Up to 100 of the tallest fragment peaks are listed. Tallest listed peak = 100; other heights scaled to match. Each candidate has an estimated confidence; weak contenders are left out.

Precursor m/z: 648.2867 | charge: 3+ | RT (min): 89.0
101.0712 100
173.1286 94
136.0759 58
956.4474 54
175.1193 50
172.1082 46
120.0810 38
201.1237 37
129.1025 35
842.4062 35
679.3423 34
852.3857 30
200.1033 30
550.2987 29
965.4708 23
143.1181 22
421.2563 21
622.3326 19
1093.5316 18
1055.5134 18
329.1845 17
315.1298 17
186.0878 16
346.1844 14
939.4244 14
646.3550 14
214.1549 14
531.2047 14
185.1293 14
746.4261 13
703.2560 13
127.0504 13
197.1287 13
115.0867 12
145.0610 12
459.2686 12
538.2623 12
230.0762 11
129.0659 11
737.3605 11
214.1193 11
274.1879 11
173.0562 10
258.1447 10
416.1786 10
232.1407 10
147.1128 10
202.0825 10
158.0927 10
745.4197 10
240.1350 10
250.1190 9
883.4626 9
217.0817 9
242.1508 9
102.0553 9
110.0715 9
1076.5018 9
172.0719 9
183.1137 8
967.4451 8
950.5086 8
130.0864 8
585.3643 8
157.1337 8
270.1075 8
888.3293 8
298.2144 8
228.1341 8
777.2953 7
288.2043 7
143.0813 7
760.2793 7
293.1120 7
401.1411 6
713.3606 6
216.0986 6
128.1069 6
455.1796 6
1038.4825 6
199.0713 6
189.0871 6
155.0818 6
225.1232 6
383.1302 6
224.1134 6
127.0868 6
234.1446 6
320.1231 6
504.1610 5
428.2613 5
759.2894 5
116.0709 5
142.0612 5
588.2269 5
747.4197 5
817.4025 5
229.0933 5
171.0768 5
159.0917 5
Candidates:
1. (cam)-AADTDGDGQVNYEEFVR (probable, 85%)
Mods: carbamidomethylation on the N-terminus | Share of listed intensity explained: 49% | Bond coverage: 16 of 16 | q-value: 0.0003 | Species: Homo sapiens | Precursor neutral mass: 1941.838 Da
Marked peaks: 101.0712: a1, 102.0553: imm(E), 120.0810: imm(F), 129.0659: b1, 136.0759: imm(Y), 145.0610: internal DG-CO, 158.0927: y1-NH3, 172.1082: a2, 173.0562: internal DG, 175.1193: y1, 186.0878: internal GQ, 189.0871: internal DT-CO, 199.0713: internal DT-H2O, 200.1033: b2, 214.1193: internal VN, 217.0817: internal DT, 228.1341: internal QV, 230.0762: internal GDG, 274.1879: y2, 293.1120: internal YE, 315.1298: b3, 416.1786: b4, 421.2563: y3, 531.2047: b5, 550.2987: y4, 588.2269: b6, 679.3423: y5, 703.2560: b7, 760.2793: b8, 842.4062: y6, 888.3293: b9, 939.4244: y7-NH3, 956.4474: y7, 1038.4825: y8-NH3, 1055.5134: y8

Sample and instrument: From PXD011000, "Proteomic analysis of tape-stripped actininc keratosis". Material from Homo sapiens was analysed. Recorded for this sample: material: skin stratum corneum (tape strip); clinical group: actinic keratosis lesion. Digestion protease: trypsin. Acquired on Q Exactive with HCD.